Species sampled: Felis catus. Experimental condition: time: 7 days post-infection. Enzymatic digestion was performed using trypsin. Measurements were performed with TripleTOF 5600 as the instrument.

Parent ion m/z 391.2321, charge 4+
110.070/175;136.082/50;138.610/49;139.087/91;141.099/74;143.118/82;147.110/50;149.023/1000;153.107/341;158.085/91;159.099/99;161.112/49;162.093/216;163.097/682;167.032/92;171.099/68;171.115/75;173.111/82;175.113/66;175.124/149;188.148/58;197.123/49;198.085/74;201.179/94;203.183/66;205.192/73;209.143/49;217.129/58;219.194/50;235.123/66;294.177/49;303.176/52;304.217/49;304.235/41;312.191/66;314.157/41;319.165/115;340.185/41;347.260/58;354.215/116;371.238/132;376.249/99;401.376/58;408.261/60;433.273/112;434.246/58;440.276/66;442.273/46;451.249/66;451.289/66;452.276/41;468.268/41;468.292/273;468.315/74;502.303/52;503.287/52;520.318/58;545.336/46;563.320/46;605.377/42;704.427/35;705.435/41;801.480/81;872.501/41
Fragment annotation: y3 +PVR at 371.238 | y4 +P at 468.292 | y5 2+ +H at 303.176 | y6 +V at 704.427 | y7 +P at 801.480 | y8 +A at 872.501 | b1 +[iTRAQ8plex]-A at 376.249 | b2 +G at 433.273 | y3-NH3 at 354.215 | b3-H2O at 502.303 | immonium H at 110.070
Interpretation: [iTRAQ8plex]-AGSAVAPVHPPVR 99%
Modifications: an iTRAQ 8-plex tag on the N-terminus
Elemental formula: C63[13C]7H116N21[15N]O18
Calculated mass: 1560.9043 Da
Precursor error: -3.2 ppm
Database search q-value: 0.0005
From protein: Modulator of non-genomic activity of estrogen receptor (PELP1, A0ABI7Z6N1)
Residues the ladder does not order: S3-V5, P11-R13